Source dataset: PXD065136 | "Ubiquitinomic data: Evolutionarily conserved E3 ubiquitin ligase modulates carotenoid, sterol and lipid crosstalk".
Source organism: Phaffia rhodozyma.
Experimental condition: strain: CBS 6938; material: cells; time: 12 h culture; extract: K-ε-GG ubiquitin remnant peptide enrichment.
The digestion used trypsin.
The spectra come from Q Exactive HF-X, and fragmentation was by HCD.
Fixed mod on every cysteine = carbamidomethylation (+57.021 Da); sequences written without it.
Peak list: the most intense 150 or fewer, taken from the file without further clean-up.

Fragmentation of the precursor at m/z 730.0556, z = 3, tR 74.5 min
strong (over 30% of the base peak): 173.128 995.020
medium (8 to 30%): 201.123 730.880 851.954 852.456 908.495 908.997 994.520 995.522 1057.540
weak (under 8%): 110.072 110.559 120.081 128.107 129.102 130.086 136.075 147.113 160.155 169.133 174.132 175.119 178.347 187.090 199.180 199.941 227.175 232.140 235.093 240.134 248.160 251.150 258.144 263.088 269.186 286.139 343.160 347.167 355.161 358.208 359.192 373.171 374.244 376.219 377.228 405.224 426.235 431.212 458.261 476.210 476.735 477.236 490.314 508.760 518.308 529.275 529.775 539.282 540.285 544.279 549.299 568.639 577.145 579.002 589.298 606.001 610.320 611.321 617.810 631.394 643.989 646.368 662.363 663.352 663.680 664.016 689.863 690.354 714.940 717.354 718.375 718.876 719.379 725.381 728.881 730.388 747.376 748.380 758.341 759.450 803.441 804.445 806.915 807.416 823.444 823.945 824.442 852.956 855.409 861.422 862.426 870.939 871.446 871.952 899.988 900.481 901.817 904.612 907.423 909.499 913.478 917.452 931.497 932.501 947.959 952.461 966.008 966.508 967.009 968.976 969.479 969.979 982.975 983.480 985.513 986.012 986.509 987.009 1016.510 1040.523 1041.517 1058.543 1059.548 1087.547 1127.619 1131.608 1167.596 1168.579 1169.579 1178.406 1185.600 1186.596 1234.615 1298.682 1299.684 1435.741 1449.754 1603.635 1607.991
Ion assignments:
147.113,y1
248.160,y2
376.219,y3
539.282,y4
610.320,y5
747.376,y6
861.422,y7
431.212,y7++
1057.540,y9
529.275,y9++
1185.600,y10
1298.682,y11
1435.741,y12
718.375,y12++
823.444,y14++
851.954,y15++
908.495,y16++
966.008,y17++
994.520,y18++
663.352,y18+++
201.123,b2
258.144,b3
373.171,b4
1131.608,b11
129.102,y1-H2O
130.086,y1-NH3
358.208,y3-H2O
359.192,y3-NH3
1040.523,y9-NH3
1167.596,y10-H2O
1168.579,y10-NH3
899.988,y16-NH3++
985.513,y18-H2O++
986.012,y18-NH3++
240.134,b3-H2O
355.161,b4-H2O
173.128,a2
251.150,LH internal
286.139,IGD internal
343.160,GDLG internal
405.224,GPLH internal
110.072,imm(H)
136.075,imm(Y)
174.132,a2 isotope
529.775,y9++ isotope
540.285,y4 isotope
611.321,y5 isotope
718.876,y12++ isotope
719.379,y12++ 2nd isotope
748.380,y6 isotope
823.945,y14++ isotope
824.442,y14++ 2nd isotope
852.456,y15++ isotope
852.956,y15++ 2nd isotope
862.426,y7 isotope
908.997,y16++ isotope
909.499,y16++ 2nd isotope
966.508,y17++ isotope
967.009,y17++ 2nd isotope
986.509,y18-NH3++ isotope
987.009,y18-NH3++ 2nd isotope
995.020,y18++ isotope
995.522,y18++ 2nd isotope
1058.543,y9 isotope
1059.548,y9 2nd isotope
1169.579,y10-NH3 isotope
1186.596,y10 isotope
1299.684,y11 isotope
Shortlist:
- SIGDLGPLHLQPVNHAYQTK	99%
Theoretical neutral mass: 2187.1437 Da
Intensity explained: 69%
Bonds covered: 16 of 19
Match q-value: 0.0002
Species: Phaffia rhodozyma